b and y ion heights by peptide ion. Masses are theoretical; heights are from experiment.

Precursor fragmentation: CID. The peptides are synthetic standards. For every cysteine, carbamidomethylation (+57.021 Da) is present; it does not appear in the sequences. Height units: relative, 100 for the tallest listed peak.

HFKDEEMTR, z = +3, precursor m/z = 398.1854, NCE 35
143.071 5 b2²⁺
175.119 20 y1
204.107 2 y3²⁺
207.118 2 b3²⁺
264.632 40 b4²⁺
268.628 2 y4²⁺
276.167 57 y2
285.135 30 b2
329.153 58 b5²⁺
333.150 3 y5²⁺
390.663 15 y6²⁺
407.207 99 y3
413.230 7 b3
454.711 23 y7²⁺
459.195 23 b7²⁺
509.719 9 b8²⁺
528.245 100 y8²⁺
528.257 100 b4
536.250 67 y4
657.299 6 b5
665.292 18 y5
780.319 22 y6
786.342 3 b6
917.382 3 b7

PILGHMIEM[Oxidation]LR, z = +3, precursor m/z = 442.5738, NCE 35
175.119 2 y1
211.144 13 b2
218.123 1 y3²⁺
259.658 10 b5²⁺
282.644 1 y4²⁺
288.203 2 y2
324.228 2 b3
325.178 19 b6²⁺
339.186 2 y5²⁺
381.720 8 b7²⁺
404.706 8 y6²⁺
435.238 3 y3
446.241 1 b8²⁺
473.236 26 y7²⁺
501.747 13 y8²⁺
518.309 24 b5
558.289 100 y9²⁺
564.281 30 y4
576.301 1 b10²⁺
614.831 51 y10²⁺
649.349 6 b6
677.365 25 y5
762.433 1 b7
808.406 10 y6
891.476 1 b8
945.464 1 y7
1002.486 1 y8
1038.511 1 b9

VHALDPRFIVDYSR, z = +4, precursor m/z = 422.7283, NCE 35
119.071 1 b2²⁺
154.589 1 b3²⁺
175.119 3 y1
211.132 1 b4²⁺
213.111 4 y3²⁺
237.135 1 b2
262.151 8 y2
263.817 1 b7³⁺
268.645 2 b5²⁺
270.624 8 y4²⁺
308.172 2 b3
312.840 1 b8³⁺
317.171 1 b6²⁺
320.158 2 y5²⁺
350.535 6 b9³⁺
383.557 22 b10³⁺
384.877 100 y9³⁺
395.222 6 b7²⁺
421.256 1 b4
423.219 1 y10³⁺
450.235 1 y7²⁺
468.756 3 b8²⁺
476.254 2 b12³⁺
505.265 2 b13³⁺
525.298 76 b9²⁺
528.285 5 y8²⁺
530.279 1 y13³⁺
536.283 39 b5
540.241 29 y4
574.832 18 b10²⁺
576.812 5 y9²⁺
632.346 15 b11²⁺
633.336 4 b6
634.325 2 y10²⁺
639.310 1 y5
726.386 1 y12²⁺
757.394 1 b13²⁺
789.437 1 b7
936.505 1 b8

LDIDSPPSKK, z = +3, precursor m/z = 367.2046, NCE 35
138.108 1 y2²⁺
147.113 1 y1
229.118 34 b2
230.150 5 y4²⁺
275.208 1 y2
278.676 9 y5²⁺
322.192 48 y6²⁺
342.202 2 b3
362.240 1 y3
379.706 11 y7²⁺
436.248 98 y8²⁺
457.229 15 b4
459.293 25 y4
477.251 1 b9²⁺
493.761 100 y9²⁺
544.261 5 b5
556.345 4 y5
641.314 1 b6
643.377 5 y6
758.404 3 y7
825.399 1 b8

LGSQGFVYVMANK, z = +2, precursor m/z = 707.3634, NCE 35
258.145 3 b3
261.156 11 y2
332.193 20 y3
363.186 1 y6²⁺
386.203 10 b4
443.225 4 b5
463.233 68 y4
486.255 3 y8²⁺
562.302 45 y5
578.795 17 y10²⁺
590.293 13 b6
622.311 34 y11²⁺
650.821 27 y12²⁺
689.362 63 b7
725.365 97 y6
824.433 80 y7
852.425 15 b8
951.493 30 b9
971.502 47 y8
1028.523 100 y9
1082.534 17 b10
1153.571 9 b11
1156.582 9 y10
1243.614 4 y11
1267.614 8 b12
1300.635 5 y12